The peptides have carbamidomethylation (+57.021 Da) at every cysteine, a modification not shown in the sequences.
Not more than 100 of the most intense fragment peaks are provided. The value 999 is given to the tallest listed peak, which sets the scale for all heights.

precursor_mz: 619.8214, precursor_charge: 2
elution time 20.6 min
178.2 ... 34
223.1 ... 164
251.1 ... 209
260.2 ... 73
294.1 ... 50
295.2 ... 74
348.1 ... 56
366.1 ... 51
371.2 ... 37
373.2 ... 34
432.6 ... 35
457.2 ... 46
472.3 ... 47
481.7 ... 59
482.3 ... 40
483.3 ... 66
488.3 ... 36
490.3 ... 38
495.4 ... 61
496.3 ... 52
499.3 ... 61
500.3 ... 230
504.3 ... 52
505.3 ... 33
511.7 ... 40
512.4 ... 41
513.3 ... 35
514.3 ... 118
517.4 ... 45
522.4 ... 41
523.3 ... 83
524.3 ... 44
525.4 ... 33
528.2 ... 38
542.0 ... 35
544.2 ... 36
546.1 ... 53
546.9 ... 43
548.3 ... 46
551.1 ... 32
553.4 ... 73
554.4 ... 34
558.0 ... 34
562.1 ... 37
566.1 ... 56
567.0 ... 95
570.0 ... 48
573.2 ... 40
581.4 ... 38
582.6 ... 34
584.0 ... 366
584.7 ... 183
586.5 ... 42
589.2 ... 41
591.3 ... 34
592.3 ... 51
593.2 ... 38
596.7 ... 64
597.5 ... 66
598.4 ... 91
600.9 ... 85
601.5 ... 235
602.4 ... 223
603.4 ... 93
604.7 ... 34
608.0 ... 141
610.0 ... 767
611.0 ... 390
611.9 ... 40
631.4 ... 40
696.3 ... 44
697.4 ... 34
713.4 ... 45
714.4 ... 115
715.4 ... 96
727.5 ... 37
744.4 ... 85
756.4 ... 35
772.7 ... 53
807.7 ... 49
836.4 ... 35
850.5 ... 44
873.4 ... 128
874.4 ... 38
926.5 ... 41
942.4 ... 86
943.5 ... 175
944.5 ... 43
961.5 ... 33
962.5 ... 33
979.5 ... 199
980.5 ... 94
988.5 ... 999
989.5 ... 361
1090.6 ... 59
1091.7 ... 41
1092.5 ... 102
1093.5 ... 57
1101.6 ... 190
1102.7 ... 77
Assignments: 260.2 y2 +IK, 517.4 y4 +QE, 631.4 y5 +N, 744.4 y6 +L, 873.4 y7 +E, 988.5 y8 +D, 1101.6 y9 +I, 251.1 b2 +HI, 366.1 b3 +D, 850.5 b7, 979.5 b8 +E, 1092.5 b9 +I, 371.2 y3-18, 499.3 y4-18, 500.3 y4-17, 348.1 b3-18, 223.1 a2, 874.4 y7 iso1, 980.5 b8 iso1, 989.5 y8 iso1, 1093.5 b9 iso1, 1102.7 y9 iso1
Best hit: HIDELNQEIK - confident, 99%
Elemental formula: C53H87N15O19
Protein: ESX secretion system protein YueB (yueB, O32101)
Observed mass: 1237.628 Da
Order not fixed by the main ion series: none

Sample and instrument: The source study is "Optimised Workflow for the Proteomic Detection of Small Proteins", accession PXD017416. The sample analysed here came from Bacillus subtilis subsp. subtilis str. 168. Conditions of this sample: strain: 168 trp+; material: cells (intracellular proteins); extract: Lys-C digest; method: LTQ Orbitrap Elite, CID. Ions fragmented via CID. The fragment scans are low resolution (about ±0.5 m/z).